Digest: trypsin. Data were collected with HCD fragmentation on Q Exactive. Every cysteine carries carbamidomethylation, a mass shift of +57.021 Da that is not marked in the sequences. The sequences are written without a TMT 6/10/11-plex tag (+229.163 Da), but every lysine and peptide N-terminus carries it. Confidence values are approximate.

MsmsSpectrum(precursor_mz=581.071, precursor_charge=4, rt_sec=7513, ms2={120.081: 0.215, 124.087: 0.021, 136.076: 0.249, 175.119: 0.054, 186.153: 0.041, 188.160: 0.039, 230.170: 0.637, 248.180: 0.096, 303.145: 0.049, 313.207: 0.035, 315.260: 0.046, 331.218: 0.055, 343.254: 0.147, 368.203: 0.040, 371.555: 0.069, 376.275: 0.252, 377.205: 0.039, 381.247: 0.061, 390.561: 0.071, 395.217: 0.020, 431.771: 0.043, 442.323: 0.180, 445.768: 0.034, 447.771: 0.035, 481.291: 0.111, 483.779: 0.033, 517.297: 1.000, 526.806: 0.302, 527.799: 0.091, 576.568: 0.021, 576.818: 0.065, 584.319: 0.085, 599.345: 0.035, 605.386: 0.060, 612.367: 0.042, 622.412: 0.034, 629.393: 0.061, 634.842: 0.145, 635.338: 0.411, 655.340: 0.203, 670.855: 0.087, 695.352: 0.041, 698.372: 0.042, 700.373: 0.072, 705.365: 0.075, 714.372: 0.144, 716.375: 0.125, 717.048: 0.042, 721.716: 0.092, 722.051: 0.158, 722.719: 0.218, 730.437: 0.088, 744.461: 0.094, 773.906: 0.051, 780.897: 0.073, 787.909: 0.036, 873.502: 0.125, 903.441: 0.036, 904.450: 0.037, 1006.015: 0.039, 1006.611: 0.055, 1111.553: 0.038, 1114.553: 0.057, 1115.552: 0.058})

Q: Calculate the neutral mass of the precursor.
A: The value is 2320.255 Da, the product of (m/z − 1.00728) and 4.

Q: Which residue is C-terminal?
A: Lysine (K)

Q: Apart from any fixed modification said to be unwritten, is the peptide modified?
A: No modification to report.

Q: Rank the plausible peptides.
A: LVYREYTDASFTNRK (99%)

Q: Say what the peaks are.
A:
F immonium 120.081
Y immonium 136.076
intact tag 230.170
a1 315.260
b1 343.254
y1 376.275
b4++ 381.247
b2 442.323
b5++ 445.768
y5++ 447.771
y7++ 526.806
precursor-H2O++++ 576.568
precursor-NH3++++ 576.818
y8++ 584.319
b3 605.386
y3-NH3 629.393
y9++ 634.842
b8++ 635.338
b9++ 670.855
b10-H2O++ 705.365
b10++ 714.372
y10++ 716.375
y4-NH3 730.437
b4-NH3 744.461
y11++ 780.897
b11++ 787.909
b5-NH3 873.502

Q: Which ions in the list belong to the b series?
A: b1, b2, b3, b4, b5, b8, b9, b10 and b11.

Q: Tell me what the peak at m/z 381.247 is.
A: The signal at m/z 381.247 is annotated b4++: the first 4 residues (LVYR), charge 2+.

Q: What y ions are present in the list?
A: y1, y5, y7, y8, y9, y10 and y11.